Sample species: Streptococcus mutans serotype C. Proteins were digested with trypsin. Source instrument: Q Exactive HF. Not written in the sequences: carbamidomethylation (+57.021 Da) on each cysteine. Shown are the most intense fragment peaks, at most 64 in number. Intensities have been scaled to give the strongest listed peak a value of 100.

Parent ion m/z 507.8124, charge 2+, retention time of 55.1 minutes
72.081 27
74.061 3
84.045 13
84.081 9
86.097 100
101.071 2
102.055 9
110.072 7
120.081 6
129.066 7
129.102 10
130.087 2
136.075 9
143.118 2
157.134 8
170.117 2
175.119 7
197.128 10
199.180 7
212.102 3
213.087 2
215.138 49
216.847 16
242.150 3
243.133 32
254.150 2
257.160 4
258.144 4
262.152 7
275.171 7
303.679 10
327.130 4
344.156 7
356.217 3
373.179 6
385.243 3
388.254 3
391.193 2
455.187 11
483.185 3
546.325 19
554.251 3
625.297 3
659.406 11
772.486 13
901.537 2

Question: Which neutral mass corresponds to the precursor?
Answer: Multiplying (m/z − 1.00728) by 2 gives a neutral mass of 1013.610 Da.

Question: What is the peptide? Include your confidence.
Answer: LELIGTIQK
Confidence: 99%
Competing matches: none

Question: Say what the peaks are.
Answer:
- y2, 275.171
- y3, 388.254
- y5, 546.325
- y6, 659.406
- y7, 772.486
- y8, 901.537
- b2, 243.133
- b3, 356.217
- y1-18, 129.102
- y1-17, 130.087
- y2-18, 257.160
- y2-17, 258.144
- a2, 215.138
- int IQ, 242.150
- int LIGT, 385.243
- Imm-T, 74.061
- Imm-E-18, 84.045
- Imm-K-17, 84.081
- Imm-L/I, 86.097
- Imm-Q, 101.071
- Imm-E, 102.055

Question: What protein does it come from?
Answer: Energy-coupling factor transporter ATP-binding protein EcfA1 (ecfA1, Q8DRR9), residues 178 to 186.